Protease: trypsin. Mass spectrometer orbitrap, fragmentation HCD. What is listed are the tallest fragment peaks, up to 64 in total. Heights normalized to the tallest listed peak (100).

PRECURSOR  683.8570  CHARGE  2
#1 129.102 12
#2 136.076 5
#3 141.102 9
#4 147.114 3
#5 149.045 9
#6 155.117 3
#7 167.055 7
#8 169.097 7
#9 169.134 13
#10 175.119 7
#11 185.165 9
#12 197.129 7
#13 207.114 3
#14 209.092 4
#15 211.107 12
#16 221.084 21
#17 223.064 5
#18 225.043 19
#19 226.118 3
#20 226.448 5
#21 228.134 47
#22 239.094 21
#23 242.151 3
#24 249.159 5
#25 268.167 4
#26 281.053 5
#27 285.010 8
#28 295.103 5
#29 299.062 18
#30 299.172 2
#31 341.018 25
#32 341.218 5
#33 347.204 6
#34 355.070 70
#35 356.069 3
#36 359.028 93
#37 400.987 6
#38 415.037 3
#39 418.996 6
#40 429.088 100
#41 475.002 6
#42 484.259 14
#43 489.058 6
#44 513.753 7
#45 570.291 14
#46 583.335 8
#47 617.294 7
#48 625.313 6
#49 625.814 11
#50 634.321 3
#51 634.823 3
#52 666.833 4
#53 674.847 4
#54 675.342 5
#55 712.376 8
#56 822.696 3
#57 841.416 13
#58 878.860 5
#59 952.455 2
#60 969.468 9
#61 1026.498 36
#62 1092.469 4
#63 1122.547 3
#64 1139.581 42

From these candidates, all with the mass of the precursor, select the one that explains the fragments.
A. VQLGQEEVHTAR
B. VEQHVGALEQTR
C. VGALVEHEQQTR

Best fit: A

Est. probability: 0.99
Labelled peaks: y1 (175.119) | y3 (347.204) | y4 (484.259) | y5 (583.335) | y6 (712.376) | y7 (841.416) | y8 (969.468) | y9 (1026.498) | y9++ (513.753) | y10 (1139.581) | y10++ (570.291) | y11++ (634.321) | b2 (228.134) | b3 (341.218) | y8-NH3 (952.455) | y10-NH3 (1122.547) | y11-H2O++ (625.313) | y11-NH3++ (625.814) | b2-NH3 (211.107) | p-H2O++ (674.847) | p-NH3++ (675.342) | int(QLG) (299.172) | y11++ isotope (634.823)